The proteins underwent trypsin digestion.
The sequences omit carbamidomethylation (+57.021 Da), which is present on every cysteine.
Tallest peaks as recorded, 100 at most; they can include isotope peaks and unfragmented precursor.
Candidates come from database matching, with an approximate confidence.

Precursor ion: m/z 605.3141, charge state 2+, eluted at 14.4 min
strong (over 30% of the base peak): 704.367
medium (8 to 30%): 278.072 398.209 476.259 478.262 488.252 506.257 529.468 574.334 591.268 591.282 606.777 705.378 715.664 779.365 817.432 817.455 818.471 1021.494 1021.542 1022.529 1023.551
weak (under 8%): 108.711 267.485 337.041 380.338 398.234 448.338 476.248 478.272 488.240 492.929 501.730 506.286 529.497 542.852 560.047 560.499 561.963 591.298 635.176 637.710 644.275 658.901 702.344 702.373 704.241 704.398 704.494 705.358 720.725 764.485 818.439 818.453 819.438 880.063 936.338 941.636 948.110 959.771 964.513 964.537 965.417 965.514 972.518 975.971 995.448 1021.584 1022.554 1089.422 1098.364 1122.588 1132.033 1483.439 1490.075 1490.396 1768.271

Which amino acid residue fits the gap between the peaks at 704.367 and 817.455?
Between the peaks lies a gap of 113.088, matching leucine or isoleucine (L/I), for which the residue mass is 113.084.

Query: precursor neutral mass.
Result 1208.614 Da; calc: (m/z − 1.00728) × 2.

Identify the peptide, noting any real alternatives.
- STGFILDGFPR | 99%

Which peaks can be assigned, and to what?
y4 at 476.259, y5 at 591.282, y6 at 704.367, y7 at 817.455, y8 at 964.513, y9 at 1021.542, y10 at 1122.588, b5 at 506.257, b5-H2O at 488.252, a5 at 478.262, y7 iso1 at 818.453, y8 iso1 at 965.514, y9 iso1 at 1022.554

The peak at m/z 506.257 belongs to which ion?
The ion observed at m/z 506.257 is b5. It represents the first 5 residues (STGFI), charge 1+.

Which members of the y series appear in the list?
y4, y5, y6, y7, y8, y9 and y10.

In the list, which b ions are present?
b5.